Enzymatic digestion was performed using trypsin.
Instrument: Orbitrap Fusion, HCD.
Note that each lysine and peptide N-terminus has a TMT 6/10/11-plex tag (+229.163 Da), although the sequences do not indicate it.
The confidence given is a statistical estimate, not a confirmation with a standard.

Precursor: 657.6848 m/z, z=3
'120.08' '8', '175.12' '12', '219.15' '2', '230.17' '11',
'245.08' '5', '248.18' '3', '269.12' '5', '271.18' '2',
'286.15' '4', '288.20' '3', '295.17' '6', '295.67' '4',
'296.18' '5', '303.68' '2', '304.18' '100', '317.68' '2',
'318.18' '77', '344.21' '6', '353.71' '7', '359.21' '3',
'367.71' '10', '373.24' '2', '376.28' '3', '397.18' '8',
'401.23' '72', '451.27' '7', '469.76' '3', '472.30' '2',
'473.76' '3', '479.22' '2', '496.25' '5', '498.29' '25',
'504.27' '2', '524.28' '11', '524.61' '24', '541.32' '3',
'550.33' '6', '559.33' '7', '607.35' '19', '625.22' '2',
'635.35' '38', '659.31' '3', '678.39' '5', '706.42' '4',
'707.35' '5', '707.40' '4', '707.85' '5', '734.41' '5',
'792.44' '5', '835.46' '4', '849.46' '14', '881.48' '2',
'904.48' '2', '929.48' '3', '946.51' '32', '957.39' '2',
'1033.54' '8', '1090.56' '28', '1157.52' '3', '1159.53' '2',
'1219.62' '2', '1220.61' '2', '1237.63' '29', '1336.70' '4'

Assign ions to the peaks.
175.12: y1
288.20: y2
451.27: y3
550.33: y4
678.39: y5
792.44: y6
849.46: y7
946.51: y8
473.76: y8(2+)
1033.54: y9
1090.56: y10
1237.63: y11
1336.70: y12
524.28: y14(3+)
344.21: b1
401.23: b2
498.29: b3
635.35: b4
318.18: b4(2+)
734.41: b5
367.71: b5(2+)
881.48: b6
469.76: b7(2+)
271.18: y2-NH3
929.48: y8-NH3
1219.62: y11-H2O
1220.61: y11-NH3
504.27: b8-H2O(2+)
373.24: a2
607.35: a4
269.12: int PGN
397.18: int PGNQ
496.25: int PGNQV
659.31: int PGNQVY
120.08: immonium F
230.17: cleaved tag

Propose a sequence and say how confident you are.
NGPHVFGSPGNQVYIR - 0.99